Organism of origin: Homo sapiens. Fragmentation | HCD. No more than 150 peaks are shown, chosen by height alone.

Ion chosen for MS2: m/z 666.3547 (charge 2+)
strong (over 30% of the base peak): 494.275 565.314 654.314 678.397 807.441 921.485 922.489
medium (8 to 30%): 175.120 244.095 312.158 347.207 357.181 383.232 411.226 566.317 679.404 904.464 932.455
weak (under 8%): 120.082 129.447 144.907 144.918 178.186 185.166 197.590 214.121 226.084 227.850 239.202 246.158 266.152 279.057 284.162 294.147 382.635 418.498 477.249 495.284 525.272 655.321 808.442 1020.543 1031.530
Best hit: [-17.0265]-QSLVNELAFTAR (0.99)
Modified residues: cyclisation to pyroglutamate on the N-terminus; Precursor mass error: +5.1 ppm; Explained intensity: 92%; Bonds covered: 9 of 11; Measured neutral mass: 1330.695 Da
Identified fragments: 921.49 y8, 565.31 y5, 678.40 y6, 807.44 y7, 654.31 b6, 494.28 y4, 922.49 y8 M+1, 347.21 y3, 383.23 a4, 411.23 b4, 244.10 internal NE, 904.46 y8-NH3, 312.16 b3, 566.32 y5 M+1, 679.40 y6 M+1, 175.12 y1, 357.18 internal NEL, 655.32 b6 M+1, 294.15 b3-H2O, 808.44 y7 M+1, 226.08 internal NE-H2O, 525.27 b5, 246.16 y2, 495.28 y4 M+1, 477.25 y4-NH3, 284.16 a3, 120.08 imm F, 214.12 internal VN